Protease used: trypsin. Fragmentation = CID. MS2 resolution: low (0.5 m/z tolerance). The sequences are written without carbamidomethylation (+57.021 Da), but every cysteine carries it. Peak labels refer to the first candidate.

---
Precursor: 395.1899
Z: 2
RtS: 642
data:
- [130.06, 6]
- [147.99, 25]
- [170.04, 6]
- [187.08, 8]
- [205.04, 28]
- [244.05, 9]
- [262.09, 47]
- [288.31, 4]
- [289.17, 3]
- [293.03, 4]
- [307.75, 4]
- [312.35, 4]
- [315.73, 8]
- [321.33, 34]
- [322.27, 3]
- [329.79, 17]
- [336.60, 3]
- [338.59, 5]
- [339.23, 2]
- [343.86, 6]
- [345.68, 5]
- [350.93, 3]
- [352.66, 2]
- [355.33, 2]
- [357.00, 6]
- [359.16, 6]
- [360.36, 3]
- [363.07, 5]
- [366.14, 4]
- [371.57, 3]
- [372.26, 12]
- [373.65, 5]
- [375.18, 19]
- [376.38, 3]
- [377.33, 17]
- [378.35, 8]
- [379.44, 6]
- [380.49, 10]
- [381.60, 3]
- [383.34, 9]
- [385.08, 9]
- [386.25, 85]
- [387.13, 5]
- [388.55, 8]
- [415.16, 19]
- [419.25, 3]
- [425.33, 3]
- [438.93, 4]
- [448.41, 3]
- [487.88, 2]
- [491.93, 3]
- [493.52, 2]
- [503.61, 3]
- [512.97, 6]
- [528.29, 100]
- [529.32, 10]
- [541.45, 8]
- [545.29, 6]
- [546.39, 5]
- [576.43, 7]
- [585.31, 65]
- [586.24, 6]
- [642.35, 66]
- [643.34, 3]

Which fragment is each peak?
{"147.99": "y1", "205.04": "y2", "262.09": "y3", "375.18": "y4", "415.16": "b3", "528.29": "b4", "585.31": "b5", "642.35": "b6", "130.06": "y1-H2O", "187.08": "y2-H2O", "244.05": "y3-H2O", "386.25": "prec-H2O++", "376.38": "y4 M+1", "529.32": "b4 M+1", "586.24": "b5 M+1", "643.34": "b6 M+1"}

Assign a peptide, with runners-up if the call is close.
1) REEIGGE (0.95)

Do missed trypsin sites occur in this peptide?
1, located after R1.

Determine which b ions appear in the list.
b3, b4, b5 and b6.

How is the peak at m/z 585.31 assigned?
The ion at m/z 585.31 is b5, corresponding to the first 5 residues (REEIG), charge 1+.

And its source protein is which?
Large ribosomal subunit protein uL16 (rplP, P14577), residues 134 to 140.